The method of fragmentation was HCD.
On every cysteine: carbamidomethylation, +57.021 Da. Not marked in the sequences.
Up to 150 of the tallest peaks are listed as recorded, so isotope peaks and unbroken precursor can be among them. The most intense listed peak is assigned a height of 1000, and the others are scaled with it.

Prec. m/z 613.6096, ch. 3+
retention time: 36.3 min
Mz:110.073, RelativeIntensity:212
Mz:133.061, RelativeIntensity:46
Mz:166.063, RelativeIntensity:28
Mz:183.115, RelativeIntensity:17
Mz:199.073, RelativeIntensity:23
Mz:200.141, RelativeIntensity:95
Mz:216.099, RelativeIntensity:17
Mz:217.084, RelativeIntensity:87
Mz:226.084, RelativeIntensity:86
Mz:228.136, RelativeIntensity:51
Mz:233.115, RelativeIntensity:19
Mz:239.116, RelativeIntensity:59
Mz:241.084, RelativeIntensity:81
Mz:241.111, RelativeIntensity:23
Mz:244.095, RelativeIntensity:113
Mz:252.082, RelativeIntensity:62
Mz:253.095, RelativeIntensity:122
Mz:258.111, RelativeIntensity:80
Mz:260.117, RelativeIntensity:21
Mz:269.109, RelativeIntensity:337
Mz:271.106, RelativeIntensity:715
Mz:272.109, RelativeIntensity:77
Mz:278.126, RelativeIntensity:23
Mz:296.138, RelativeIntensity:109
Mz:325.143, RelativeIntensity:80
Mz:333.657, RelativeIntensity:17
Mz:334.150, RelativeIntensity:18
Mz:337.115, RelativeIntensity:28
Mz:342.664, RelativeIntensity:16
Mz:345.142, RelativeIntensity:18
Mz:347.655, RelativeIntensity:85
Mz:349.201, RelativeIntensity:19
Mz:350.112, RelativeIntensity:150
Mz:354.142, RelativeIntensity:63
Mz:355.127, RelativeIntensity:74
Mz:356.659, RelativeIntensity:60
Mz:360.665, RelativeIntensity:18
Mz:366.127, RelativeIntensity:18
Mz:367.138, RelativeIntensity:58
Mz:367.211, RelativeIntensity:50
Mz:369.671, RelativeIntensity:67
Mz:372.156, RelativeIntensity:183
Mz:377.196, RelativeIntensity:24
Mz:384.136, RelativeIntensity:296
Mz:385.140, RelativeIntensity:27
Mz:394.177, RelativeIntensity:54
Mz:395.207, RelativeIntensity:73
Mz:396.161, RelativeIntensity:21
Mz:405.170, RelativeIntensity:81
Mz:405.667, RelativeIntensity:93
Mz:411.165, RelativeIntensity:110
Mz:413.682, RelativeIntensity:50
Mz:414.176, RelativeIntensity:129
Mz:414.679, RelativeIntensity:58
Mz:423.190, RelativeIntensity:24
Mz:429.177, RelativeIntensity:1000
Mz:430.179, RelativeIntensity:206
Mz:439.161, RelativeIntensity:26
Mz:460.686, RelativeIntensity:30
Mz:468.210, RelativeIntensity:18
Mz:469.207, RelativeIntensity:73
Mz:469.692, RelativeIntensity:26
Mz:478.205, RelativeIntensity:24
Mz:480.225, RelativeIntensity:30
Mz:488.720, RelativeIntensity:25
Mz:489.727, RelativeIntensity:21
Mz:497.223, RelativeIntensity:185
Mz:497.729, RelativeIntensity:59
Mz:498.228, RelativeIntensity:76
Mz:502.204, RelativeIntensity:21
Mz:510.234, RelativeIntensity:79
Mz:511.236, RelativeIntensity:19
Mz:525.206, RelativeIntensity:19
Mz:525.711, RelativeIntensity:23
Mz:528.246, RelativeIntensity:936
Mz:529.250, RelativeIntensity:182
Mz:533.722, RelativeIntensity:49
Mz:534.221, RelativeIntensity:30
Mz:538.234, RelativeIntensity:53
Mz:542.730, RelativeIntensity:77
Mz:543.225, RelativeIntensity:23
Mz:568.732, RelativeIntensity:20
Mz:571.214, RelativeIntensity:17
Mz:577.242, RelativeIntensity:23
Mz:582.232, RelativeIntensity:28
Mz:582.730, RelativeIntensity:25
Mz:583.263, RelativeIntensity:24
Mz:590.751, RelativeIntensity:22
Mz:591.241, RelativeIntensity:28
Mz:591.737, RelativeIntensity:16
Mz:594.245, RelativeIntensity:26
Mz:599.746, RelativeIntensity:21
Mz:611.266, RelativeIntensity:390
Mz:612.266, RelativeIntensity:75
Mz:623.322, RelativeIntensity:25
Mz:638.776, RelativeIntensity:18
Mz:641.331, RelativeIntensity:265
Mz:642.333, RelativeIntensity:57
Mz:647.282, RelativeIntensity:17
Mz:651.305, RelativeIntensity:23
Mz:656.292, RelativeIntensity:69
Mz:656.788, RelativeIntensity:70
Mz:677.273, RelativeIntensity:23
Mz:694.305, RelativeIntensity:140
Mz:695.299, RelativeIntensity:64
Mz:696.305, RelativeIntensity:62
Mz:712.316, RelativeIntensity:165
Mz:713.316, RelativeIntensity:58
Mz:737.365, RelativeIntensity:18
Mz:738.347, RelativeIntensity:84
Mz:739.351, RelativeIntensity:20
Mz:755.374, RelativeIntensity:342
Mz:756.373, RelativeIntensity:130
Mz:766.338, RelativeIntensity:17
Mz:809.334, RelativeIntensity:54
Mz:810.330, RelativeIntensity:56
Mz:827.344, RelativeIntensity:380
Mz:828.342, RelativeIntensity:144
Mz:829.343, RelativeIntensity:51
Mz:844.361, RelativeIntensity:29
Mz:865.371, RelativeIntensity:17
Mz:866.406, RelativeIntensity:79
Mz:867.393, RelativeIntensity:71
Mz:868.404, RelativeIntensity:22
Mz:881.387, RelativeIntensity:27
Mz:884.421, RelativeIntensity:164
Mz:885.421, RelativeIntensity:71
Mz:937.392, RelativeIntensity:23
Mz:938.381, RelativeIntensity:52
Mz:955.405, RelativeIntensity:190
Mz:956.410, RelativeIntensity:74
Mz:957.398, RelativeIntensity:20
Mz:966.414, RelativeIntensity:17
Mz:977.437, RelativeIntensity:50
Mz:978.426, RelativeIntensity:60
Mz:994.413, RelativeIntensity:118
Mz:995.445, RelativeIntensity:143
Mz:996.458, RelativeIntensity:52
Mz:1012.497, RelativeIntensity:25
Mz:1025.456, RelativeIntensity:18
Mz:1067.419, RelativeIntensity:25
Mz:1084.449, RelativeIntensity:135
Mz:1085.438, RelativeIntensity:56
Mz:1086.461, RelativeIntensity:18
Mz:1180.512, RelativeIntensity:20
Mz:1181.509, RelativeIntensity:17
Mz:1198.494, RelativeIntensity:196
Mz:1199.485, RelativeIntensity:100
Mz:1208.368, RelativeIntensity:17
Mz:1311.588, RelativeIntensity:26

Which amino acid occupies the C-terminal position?
D, that is, aspartate.

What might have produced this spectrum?
MHDLNTDQENLVGTHD
Assignment confidence: almost certain

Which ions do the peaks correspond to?
429.177 y(4), 528.246 y(5), 271.106 y(2), 611.266 b(5), 827.344 b(7), 755.374 y(7), 269.109 b(2), 384.136 b(3), 641.331 y(6), 110.073 H immonium, 430.179 y(4) 13C, 1198.494 b(10), 955.405 b(8), 497.223 b(4), 372.156 y(3), 529.250 y(5) 13C, 712.316 b(6), 884.421 y(8), 828.342 b(7) 13C, 995.445 y(9)-NH3, 694.305 b(6)-H2O, 1084.449 b(9), 756.373 y(7) 13C, 414.176 b(7) 2+, 253.095 y(2)-H2O, 244.095 internal DQ, 411.165 y(4)-H2O, 296.138 internal GTH, 200.141 internal LN-CO, 405.667 b(7)-NH3 2+, 217.084 internal TD, 347.655 b(6)-H2O 2+, 738.347 y(7)-NH3, 405.170 b(7)-H2O 2+, 258.111 internal QE, 510.234 y(5)-H2O, 866.406 y(8)-H2O, 272.109 y(2) 13C, 542.730 b(9) 2+, 498.228 b(4) 13C, 612.266 b(5) 13C, 956.410 b(8) 13C, 395.207 internal VGTH, 885.421 y(8) 13C, 867.393 y(8)-NH3, 656.788 b(11) 2+ 13C, 656.292 b(11) 2+, 354.142 y(3)-H2O, 356.659 b(6) 2+, 239.116 internal TH, 414.679 b(7) 2+ 13C, 713.316 b(6) 13C, 642.333 y(6) 13C, 810.330 b(7)-H2O 13C, 809.334 b(7)-H2O, 938.381 b(8)-NH3, 228.136 internal LN, 829.343 b(7) 13C2, 533.722 b(9)-H2O 2+, 534.221 b(9)-H2O 2+ 13C, 480.225 internal HDLN, 591.241 b(10)-NH3 2+, 385.140 b(3) 13C, 469.692 b(8)-NH3 2+, 1311.588 b(11), 594.245 b(5)-NH3, 623.322 y(6)-H2O, 1067.419 b(9)-NH3, 478.205 b(8) 2+, 937.392 b(8)-H2O, 278.126 internal GTH-H2O, 199.073 internal TD-H2O, 241.111 a(2), 868.404 y(8)-NH3 13C, 590.751 b(10)-H2O 2+, 599.746 b(10) 2+, 739.351 y(7)-NH3 13C, 511.236 y(5)-H2O 13C, 737.365 y(7)-H2O, 366.127 b(3)-H2O, 345.142 internal TDQ, 216.099 internal NT, 647.282 b(11)-H2O 2+

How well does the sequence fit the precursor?
m/z (calc) = 613.6040; error = +9.2 ppm.

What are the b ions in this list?
b2, b3, b4, b5, b6, b7, b8, b9, b10 and b11.

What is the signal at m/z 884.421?
m/z: 884.421 | Ion: y(8) | Description: the last 8 residues (ENLVGTHD), charge 1+

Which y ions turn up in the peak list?
y2, y3, y4, y5, y6, y7 and y8.